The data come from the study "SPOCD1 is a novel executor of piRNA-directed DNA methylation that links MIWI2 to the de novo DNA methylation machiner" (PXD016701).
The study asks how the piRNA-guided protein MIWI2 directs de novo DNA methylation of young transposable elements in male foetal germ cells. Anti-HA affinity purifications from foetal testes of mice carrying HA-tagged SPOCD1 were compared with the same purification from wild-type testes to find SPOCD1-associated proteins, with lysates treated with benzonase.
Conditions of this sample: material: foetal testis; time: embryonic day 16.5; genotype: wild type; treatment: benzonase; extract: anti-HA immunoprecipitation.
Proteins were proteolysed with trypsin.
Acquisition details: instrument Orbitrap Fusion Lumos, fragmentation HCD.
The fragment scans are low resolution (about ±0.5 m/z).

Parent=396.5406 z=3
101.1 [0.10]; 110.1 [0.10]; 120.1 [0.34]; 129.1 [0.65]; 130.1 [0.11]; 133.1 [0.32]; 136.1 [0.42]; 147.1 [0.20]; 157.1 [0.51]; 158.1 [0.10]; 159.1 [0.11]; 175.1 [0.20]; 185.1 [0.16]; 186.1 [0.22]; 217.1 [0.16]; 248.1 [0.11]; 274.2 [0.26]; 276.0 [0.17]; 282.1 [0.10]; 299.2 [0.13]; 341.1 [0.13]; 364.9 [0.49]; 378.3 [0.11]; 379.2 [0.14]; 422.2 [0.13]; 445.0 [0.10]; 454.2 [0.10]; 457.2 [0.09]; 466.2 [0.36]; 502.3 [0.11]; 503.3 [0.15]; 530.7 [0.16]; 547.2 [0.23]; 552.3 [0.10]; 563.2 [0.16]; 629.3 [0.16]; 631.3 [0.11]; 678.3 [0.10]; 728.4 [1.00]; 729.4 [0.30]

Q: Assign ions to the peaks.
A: y1 +K (147.1); y5 (631.3); y6 +P (728.4); y6++ (364.9); y7++ +C[Carbamidomethyl] (445.0); b2 +AI (185.1); b8++ (457.2); y1-H2O (129.1); b3-H2O (282.1); a2 (157.1); y4 or y8++ (502.3); y6 iso1 (729.4)

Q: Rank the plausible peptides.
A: AIDC[Carbamidomethyl]PENIKK - 99%

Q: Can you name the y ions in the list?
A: y1, y5, y6 and y7.

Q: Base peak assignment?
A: m/z 728.4, ion y6, the last 6 residues (PENIKK), charge 1+.

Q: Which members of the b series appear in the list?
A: b2 and b8.

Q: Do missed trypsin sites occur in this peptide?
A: 1, C-terminal to K9.